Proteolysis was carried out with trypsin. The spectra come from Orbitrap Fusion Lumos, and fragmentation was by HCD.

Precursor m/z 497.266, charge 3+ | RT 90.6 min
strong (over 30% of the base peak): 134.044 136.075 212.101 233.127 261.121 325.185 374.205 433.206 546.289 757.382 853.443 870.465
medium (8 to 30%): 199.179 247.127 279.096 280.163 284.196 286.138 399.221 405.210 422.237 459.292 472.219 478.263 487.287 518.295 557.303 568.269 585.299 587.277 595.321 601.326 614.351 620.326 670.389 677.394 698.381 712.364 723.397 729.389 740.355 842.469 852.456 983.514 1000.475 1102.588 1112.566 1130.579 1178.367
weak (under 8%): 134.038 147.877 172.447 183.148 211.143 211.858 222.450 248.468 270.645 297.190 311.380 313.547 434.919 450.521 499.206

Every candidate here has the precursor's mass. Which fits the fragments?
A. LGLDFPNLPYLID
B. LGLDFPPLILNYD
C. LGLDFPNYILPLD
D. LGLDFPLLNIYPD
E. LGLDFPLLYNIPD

A - LGLDFPNLPYLID.

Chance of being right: 99%
Peak identities:
| m/z | ion |
|---|---|
| 134.04 | y1 |
| 247.13 | y2 |
| 620.33 | y5 |
| 284.20 | b3 |
| 399.22 | b4 |
| 546.29 | b5 |
| 757.38 | b7 |
| 870.47 | b8 |
| 1130.58 | b10 |
| 740.36 | b7-17 |
| 852.46 | b8-18 |
| 853.44 | b8-17 |
| 1112.57 | b10-18 |
| 518.30 | a5 |
| 729.39 | a7 |
| 842.47 | a8 |
| 1102.59 | a10 |
| 286.14 | int GLD |
| 325.19 | int PNL |
| 374.21 | int LPY |
| 422.24 | int PNLP |
| 433.21 | int GLDF |
| 487.29 | int LPYL |
| 585.30 | int PNLPY |
| 698.38 | int PNLPYL |
| 136.08 | imm Y |